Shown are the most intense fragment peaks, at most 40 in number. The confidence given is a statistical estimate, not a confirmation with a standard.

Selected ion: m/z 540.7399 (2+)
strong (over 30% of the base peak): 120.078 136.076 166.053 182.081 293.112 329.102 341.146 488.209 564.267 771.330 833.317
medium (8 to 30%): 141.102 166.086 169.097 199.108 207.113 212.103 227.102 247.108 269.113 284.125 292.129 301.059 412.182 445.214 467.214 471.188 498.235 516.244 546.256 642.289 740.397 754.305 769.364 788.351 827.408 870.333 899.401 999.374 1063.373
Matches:
- FPENPGEQY (98%)
Calculated mass: 1079.4560 Da
Precursor error: +8.6 ppm
Matched intensity: 43%
Bonds covered: 4 of 8
Protein: DNA helicase MCM9 (MCM9, Q9NXL9)
Protein positions: 620-628
Species: Homo sapiens
Neutral mass: 1079.465 Da
Ions assigned: 182.081 -> y1; 136.076 -> imm(Y); 488.209 -> b4; 293.112 -> y2-NH3; 771.330 -> b7; 341.146 -> int(PEN); 642.289 -> b6; 292.129 -> y2-H2O; 471.188 -> b4-NH3; 412.182 -> int(PGEQ); 284.125 -> int(PGE); 754.305 -> b7-NH3

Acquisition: The sample analysed here came from Homo sapiens. Experimental condition: strain: C1R.B*35:01; material: B-lymphoblastoid cells; genotype: transfected with HLA-B*35:01; treatment: uninfected; extract: HLA class I peptides immunopurified with W6/32 antibody; fraction: pool 1. No protease digestion was performed before the peptides were measured. For these measurements the instrument was Q Exactive.